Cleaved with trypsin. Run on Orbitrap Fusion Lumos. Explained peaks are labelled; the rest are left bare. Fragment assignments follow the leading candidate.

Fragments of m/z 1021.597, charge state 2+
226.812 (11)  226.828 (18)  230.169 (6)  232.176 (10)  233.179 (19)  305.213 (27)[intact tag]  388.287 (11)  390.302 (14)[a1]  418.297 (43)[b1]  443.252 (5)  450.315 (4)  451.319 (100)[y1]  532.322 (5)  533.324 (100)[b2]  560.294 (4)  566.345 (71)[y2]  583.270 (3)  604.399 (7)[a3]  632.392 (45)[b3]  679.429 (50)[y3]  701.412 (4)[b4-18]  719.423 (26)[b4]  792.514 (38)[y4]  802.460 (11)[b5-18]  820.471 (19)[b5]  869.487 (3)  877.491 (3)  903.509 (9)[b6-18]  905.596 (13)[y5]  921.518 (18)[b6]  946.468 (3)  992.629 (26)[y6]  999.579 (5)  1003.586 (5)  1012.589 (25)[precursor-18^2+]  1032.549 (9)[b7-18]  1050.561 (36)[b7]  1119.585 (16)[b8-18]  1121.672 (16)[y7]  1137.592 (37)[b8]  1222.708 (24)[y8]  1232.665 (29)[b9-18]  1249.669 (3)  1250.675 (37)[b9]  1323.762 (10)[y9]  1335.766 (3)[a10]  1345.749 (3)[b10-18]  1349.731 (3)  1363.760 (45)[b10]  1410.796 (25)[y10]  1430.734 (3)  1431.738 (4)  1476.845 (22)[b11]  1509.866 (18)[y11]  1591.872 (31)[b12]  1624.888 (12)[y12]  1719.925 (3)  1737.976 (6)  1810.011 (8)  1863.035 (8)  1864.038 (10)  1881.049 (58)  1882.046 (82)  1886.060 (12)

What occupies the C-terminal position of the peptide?
Lysine [K].

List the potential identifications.
(+304.21)-LDVSTTESLLIDK(+304.21)
Conf.: 0.99
Other possibilities: none close